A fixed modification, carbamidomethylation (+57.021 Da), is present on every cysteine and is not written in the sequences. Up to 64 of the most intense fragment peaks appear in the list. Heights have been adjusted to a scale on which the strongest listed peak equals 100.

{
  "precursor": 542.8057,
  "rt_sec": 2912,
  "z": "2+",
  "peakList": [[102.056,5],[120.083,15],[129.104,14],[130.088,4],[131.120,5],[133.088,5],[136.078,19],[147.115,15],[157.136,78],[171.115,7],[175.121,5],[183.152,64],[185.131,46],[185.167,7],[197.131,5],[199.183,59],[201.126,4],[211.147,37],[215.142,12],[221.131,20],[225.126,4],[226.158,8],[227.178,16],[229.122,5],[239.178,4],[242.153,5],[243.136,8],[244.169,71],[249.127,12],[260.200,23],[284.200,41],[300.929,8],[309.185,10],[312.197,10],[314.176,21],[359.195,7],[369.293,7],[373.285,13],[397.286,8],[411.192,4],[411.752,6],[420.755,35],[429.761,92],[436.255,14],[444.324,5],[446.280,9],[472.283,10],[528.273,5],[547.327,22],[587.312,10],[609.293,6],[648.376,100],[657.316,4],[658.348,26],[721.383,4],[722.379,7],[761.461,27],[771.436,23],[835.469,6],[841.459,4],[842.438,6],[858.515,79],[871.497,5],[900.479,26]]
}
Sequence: ALELADIDPK (confidence 99%)
Elemental formula: C48H81N11O17; Monoisotopic mass: 1083.5812 Da; Backbone bonds with an ion: 8 of 9; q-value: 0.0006; Protein: Ribosomal RNA small subunit methyltransferase A (rsmA, A0AAW9JXE1); Observed mass: 1083.597 Da
Peak assignments: a2+ = 157.136 | y2+ = 244.169 | b2+ = 185.131 | y6+ = 658.348 | y8+ = 900.479 | y7+ = 771.436 | b3+ = 314.176 | y1+ = 147.115 | y1-H2O+ = 129.104 | y4+ = 472.283 | y5+ = 587.312 | y2-H2O+ = 226.158 | y3+ = 359.195 | imm E = 102.056 | y1-NH3+ = 130.088

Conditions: Digestion: trypsin. Which instrument and fragmentation? Q Exactive HF-X and HCD.